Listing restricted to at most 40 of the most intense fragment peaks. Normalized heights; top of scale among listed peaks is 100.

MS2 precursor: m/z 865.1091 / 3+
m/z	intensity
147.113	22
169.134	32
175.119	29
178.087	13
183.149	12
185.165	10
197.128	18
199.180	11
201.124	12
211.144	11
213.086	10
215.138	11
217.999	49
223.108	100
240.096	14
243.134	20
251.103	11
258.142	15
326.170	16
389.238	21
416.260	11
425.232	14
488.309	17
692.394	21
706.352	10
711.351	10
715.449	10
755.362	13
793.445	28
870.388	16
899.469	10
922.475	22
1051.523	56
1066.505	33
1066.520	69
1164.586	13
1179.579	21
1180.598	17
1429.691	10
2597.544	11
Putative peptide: SYPVEVFHLEDIIEETGFVLEK
Est. probability: 0.90
Modified residues: none
Elemental formula: C121H181N25O38
Precursor mass error: +2.1 ppm
Explained intensity: 41%
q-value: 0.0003
Observed mass: 2592.305 Da
Order not fixed by the main ion series: S1-Y2, P3-I12, G17-F18, L20-E21
Marked peaks: {"a_2": 223.108, "y_9": 1051.523, "y_7": 793.445, "y_8": 922.475, "y_1": 147.113, "y_3": 389.238, "y_6": 692.394, "y_4": 488.309, "int(PVE)": 326.170, "y_2-H2O": 258.142, "b_2": 251.103, "b_12": 1429.691, "b_12-H2O^2": 706.352}

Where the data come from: The sample was sourced from Homo sapiens. Conditions of this sample: material: cells; extract: streptavidin pull-down of biotinylated proteins. The digestion used trypsin. The instrument was Q Exactive HF. Fragment peaks have been charge-reduced to 1+ wherever their charge could be determined.